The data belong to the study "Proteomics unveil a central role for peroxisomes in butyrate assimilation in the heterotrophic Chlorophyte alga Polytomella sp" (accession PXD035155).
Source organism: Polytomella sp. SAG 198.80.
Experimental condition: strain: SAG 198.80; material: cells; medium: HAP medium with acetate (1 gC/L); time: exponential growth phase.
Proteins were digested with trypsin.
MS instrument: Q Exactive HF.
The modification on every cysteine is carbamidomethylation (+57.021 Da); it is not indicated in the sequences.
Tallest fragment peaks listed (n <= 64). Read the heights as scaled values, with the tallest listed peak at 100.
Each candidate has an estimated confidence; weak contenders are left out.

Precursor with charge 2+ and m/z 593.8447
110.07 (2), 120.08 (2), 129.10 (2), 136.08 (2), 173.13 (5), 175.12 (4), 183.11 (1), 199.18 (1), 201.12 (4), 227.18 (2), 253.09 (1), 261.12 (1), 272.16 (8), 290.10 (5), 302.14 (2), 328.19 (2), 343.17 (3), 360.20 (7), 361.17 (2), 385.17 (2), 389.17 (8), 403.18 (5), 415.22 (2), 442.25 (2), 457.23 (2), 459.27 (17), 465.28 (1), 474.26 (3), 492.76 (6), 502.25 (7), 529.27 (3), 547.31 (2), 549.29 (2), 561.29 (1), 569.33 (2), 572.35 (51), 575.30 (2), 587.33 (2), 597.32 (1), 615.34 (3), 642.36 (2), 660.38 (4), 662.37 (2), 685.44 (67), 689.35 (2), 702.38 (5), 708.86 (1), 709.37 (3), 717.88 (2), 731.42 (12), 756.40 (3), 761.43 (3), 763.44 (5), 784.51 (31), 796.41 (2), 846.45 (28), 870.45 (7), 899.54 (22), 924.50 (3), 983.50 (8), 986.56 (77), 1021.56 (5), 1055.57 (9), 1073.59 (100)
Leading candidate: ISSDVIIVANR
Confidence: near certain
Formula: C51H91N15O17
Monoisotopic mass: 1185.6717 Da
Matched intensity: 74%
Bonds covered: 9 of 10
What each peak is: a2 173.13 | y1 175.12 | b2-H2O 183.11 | internal II-CO 199.18 | b2 201.12 | internal II 227.18 | internal SSD 290.10 | internal SDV 302.14 | internal DVI 328.19 | y3-NH3 343.17 | y3 360.20 | b4-H2O 385.17 | internal SSDV 389.17 | b4 403.18 | internal SDVI 415.22 | y4-NH3 442.25 | y4 459.27 | a5 474.26 | b5 502.25 | y5 572.35 | b6-H2O 597.32 | b6 615.34 | y6 685.44 | y7 784.51 | y8 899.54 | y9 986.56 | y10 1073.59